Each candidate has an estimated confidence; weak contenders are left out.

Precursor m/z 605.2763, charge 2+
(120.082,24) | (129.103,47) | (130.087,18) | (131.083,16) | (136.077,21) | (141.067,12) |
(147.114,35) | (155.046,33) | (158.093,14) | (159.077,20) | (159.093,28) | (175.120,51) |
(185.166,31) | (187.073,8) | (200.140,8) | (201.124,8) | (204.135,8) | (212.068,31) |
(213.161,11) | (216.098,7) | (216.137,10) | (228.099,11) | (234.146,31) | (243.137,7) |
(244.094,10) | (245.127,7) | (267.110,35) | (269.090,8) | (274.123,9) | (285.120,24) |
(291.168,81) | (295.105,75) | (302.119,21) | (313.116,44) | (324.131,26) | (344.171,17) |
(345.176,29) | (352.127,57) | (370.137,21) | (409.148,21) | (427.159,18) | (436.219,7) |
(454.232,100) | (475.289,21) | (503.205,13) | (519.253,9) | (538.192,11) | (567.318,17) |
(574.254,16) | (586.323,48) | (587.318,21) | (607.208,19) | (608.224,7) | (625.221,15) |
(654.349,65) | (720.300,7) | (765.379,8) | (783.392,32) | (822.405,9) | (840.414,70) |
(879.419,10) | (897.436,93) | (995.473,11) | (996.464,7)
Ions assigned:
147.114,y1
234.146,y2
291.168,y3
454.232,y4
567.318,y5
654.349,y6
783.392,y7
840.414,y8
897.436,y9
155.046,b2
212.068,b3
313.116,b4
370.137,b5
427.159,b6
129.103,y1-H2O
130.087,y1-NH3
216.137,y2-H2O
436.219,y4-H2O
765.379,y7-H2O
822.405,y8-H2O
879.419,y9-H2O
519.253,y11-H2O^2+
295.105,b4-H2O
352.127,b5-H2O
409.148,b6-H2O
538.192,b7-H2O
625.221,b8-H2O
285.120,a4
131.083,int. GT-CO
141.067,int. GT-H2O
159.077,int. GT
187.073,int. GE
201.124,int. SI
216.098,int. GTG
244.094,int. GGE
136.077,imm Y
Sequence: GN(-nh3)GTGGESIYGSK (confidence 70%); or none of these (confidence 30%)

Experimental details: Biological source: Arabidopsis thaliana. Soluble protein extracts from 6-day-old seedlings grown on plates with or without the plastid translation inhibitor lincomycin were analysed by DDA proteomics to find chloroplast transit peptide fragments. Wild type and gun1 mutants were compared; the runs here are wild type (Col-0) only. Sample conditions: strain: Col-0; genotype: wild type; material: seedlings (cotyledons); treatment: lincomycin; time: 6 days after sowing; extract: soluble protein fraction. Enzyme used for proteolysis: trypsin. The mass spectrometer was Q Exactive.